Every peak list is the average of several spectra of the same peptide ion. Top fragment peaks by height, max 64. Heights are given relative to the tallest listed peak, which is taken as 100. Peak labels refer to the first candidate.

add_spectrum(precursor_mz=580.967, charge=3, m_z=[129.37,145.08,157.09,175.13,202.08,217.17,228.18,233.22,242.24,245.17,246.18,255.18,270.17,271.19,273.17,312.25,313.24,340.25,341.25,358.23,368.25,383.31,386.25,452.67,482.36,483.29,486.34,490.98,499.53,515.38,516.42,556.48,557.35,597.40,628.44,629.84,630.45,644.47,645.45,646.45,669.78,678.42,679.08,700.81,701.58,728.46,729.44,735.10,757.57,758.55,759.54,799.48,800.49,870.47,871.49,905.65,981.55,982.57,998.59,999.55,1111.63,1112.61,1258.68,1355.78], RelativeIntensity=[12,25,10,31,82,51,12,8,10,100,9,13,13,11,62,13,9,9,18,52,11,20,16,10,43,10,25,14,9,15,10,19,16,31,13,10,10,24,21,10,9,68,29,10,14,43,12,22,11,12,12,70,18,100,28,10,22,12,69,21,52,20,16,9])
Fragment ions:
175.13  y1
312.25  y2
383.31  y3
482.36  y4
597.40  y5
728.46  y6
799.48  y7
870.47  y8
998.59  y9
1111.63  y10
556.48  y10(2+)
1258.68  y11
629.84  y11(2+)
1355.78  y12
678.42  y12(2+)
452.67  y12(3+)
735.10  y13(2+)
145.08  b2
202.08  b3
273.17  b4
386.25  b5
981.55  y9-17
255.18  b4-18
368.25  b5-18
245.17  a4
358.23  a5
157.09  y1-18 or y2(2+)
630.45  b7 or b13(2+)
729.44  y6 isotope
800.49  y7 isotope
982.57  y9-17 isotope
999.55  y9 isotope
1112.61  y10 isotope
Sequence: SGGALPFLQAAMDVAHR (confidence 0.99)
Modifications: none
Cleavages seen: 15 of 16
Residues the ladder does not order: S1-G2

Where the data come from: The origin of the sample is Zea mays. Note that fragmentation was by HCD. MS2 resolution: low (0.5 m/z tolerance).